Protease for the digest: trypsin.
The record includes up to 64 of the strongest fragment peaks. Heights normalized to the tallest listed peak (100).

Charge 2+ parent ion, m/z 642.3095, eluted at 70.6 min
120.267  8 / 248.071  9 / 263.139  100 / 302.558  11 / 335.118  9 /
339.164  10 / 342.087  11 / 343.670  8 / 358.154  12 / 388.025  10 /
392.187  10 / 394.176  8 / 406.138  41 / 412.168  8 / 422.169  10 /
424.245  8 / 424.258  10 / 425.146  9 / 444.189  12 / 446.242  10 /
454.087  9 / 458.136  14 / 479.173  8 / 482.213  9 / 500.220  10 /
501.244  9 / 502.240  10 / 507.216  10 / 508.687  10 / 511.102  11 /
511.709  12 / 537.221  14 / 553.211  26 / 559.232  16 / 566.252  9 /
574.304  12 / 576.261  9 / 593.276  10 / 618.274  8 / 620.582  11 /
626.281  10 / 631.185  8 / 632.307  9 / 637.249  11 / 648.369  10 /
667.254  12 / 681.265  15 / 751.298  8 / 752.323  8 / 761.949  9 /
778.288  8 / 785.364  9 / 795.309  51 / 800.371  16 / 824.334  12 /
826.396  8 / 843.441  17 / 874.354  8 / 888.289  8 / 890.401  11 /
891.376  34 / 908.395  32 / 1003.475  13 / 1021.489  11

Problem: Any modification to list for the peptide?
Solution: Yes. Modification(s): carbamidomethylation on C1.

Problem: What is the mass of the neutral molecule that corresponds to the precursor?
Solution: (m/z − 1.00728) × 2 = 1282.604 Da.

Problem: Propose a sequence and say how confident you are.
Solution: C[Carbamidomethyl]SSAFQNLLPF
Confidence: very high

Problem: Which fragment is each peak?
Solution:
248.071 b2
263.139 y2
406.138 b4
553.211 b5
681.265 b6
778.288 b7-NH3
795.309 b7
891.376 b8-NH3
908.395 b8
1003.475 b9-H2O
1021.489 b9